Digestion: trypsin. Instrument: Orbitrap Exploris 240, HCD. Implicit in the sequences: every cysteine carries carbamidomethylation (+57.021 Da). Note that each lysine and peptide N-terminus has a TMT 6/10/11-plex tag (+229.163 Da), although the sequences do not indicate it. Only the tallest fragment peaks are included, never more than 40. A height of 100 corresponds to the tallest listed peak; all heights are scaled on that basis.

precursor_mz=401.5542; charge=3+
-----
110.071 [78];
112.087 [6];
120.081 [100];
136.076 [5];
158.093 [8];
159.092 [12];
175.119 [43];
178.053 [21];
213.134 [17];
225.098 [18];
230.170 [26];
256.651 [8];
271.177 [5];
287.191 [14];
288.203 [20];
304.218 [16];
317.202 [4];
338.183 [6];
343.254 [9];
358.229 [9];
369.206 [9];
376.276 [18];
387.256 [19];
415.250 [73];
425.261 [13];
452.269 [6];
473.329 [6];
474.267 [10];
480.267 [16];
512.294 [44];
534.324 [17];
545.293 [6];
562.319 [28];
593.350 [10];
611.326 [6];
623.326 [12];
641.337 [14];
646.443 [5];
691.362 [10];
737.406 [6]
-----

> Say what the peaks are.
y1 175.119, y2 288.203, y3 425.261, y3^2 213.134, y4 512.294, y4^2 256.651, y5 641.337, b1 287.191, b2 415.250, b3 562.319, b4 691.362, y1-17 158.093, y2-17 271.177, y5-18 623.326, b3-17 545.293, a2 387.256, a3 534.324, internal-SH 225.098, internal-SHL 338.183, imm. H 110.071, imm. R-17 112.087, imm. F 120.081, tag ion 230.170

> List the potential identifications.
GQFESHLR
Certainty: almost certain

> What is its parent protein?
Acid ceramidase (Asah1, Q9WV54), residues 378 to 385.

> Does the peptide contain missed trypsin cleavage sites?
No site was missed.

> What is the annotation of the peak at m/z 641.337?
m/z 641.337 is assigned as y5, that is, the last 5 residues (ESHLR), charge 1+.